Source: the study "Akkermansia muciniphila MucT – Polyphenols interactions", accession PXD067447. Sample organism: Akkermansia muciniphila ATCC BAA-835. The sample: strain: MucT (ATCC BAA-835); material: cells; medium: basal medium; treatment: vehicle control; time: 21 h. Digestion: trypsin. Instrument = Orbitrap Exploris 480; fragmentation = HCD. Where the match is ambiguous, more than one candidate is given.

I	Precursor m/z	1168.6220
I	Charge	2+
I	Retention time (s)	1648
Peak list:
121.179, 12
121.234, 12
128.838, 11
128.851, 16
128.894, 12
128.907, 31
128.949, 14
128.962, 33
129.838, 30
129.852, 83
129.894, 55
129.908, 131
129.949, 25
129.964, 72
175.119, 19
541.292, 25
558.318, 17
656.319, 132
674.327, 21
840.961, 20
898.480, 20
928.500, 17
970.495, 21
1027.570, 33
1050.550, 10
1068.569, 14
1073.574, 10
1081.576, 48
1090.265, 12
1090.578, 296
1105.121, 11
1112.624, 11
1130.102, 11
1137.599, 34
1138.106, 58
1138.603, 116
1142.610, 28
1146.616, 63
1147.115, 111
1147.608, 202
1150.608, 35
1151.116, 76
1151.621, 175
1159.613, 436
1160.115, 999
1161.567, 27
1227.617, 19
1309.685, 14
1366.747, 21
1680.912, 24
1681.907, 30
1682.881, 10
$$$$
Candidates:
#1 GMPVRDTGRPIEVPVGQCVLGR (probable)
Explained intensity: 52%
Species: Akkermansia muciniphila
Precursor neutral mass: 2335.229 Da
Order not shown by the fragments: G1-R5, T7-R9, P10-E12, P14-G21
Peaks accounted for:
mz,ion
175.119,y1
541.292,b5
656.319,b6
840.961,y16++
898.480,y17++
928.500,y9
970.495,b9
1027.570,y10
1081.576,b21++
1138.603,y11-H2O
1159.613,p-H2O++
1160.115,p-NH3++
1309.685,b12
1366.747,y13
1680.912,y16
1681.907,y16 isotope